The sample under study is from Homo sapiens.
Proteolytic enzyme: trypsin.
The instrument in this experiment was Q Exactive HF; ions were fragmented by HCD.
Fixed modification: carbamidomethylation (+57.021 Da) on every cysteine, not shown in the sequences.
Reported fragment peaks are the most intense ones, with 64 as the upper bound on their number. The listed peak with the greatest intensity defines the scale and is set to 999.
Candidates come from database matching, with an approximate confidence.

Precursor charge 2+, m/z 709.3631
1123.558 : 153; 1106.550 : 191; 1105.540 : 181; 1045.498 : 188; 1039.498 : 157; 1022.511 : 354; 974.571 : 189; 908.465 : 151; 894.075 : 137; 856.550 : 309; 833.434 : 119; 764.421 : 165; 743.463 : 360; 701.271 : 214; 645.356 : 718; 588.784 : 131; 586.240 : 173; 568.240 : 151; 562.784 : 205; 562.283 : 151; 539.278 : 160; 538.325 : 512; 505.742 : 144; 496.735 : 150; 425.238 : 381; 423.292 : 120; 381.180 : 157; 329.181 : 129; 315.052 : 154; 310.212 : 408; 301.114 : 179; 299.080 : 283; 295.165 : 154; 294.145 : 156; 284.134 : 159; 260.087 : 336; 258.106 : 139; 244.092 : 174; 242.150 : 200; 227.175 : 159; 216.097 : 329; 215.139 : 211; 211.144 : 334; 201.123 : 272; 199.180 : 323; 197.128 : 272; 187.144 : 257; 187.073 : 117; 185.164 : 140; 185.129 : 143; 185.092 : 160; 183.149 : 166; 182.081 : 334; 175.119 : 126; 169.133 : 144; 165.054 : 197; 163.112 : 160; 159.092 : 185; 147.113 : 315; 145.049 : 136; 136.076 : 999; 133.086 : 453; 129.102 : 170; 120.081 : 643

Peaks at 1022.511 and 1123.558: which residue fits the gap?
A difference of 101.047 is observed; it matches threonine (T), residue mass 101.048.

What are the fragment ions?
182.081 is y1 +Y; 295.165 is y2 +L; 211.144 is b2 +LP; 310.212 is b3 +V; 423.292 is b4 +I; 538.325 is b5 +D; 764.421 is b7 +PE; 908.465 is b9 +SG; 1022.511 is b10 +N; 1123.558 is b11 +T; 833.434 is b8-H2O; 1105.540 is b11-H2O; 1106.550 is b11-NH3; 183.149 is a2; 329.181 is int. NTL; 425.238 is int. PVID; 136.076 is imm(Y)

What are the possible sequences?
LPVIDPESGNTLY, secure